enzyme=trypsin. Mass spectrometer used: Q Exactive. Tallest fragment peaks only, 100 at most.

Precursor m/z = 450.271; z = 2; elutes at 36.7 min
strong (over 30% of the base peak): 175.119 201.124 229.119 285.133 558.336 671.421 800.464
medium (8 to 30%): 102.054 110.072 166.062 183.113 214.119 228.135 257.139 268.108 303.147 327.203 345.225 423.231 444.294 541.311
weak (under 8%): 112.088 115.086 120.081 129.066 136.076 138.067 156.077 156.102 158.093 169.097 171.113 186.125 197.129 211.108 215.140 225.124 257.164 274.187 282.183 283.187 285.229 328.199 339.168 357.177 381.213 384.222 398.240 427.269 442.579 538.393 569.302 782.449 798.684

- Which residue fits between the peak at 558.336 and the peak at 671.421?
  The residue mass of leucine or isoleucine (L/I) is 113.084, which matches the gap of 113.085.

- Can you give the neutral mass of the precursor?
  Taking the proton mass 1.00728 off the m/z and then multiplying by 2 gives 898.527 Da.

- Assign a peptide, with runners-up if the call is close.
  VEINVAVR
Confidence: near certain, 99%
Alternatives: none

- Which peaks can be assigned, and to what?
  102.054 imm(E) | 112.088 imm(R-NH3) | 158.093 y1-NH3 | 171.113 int. VA | 175.119 y1 | 186.125 int. NV-CO | 201.124 a2 | 211.108 b2-H2O | 214.119 int. NV | 228.135 int. IN | 229.119 b2 | 257.164 y2-NH3 | 274.187 y2 | 327.203 int. INV | 328.199 y3-NH3 | 339.168 int. EIN-H2O | 345.225 y3 | 357.177 int. EIN | 384.222 int. NVAV | 398.240 int. INVA | 427.269 y4-NH3 | 444.294 y4 | 541.311 y5-NH3 | 558.336 y5 | 671.421 y6 | 782.449 y7-H2O | 800.464 y7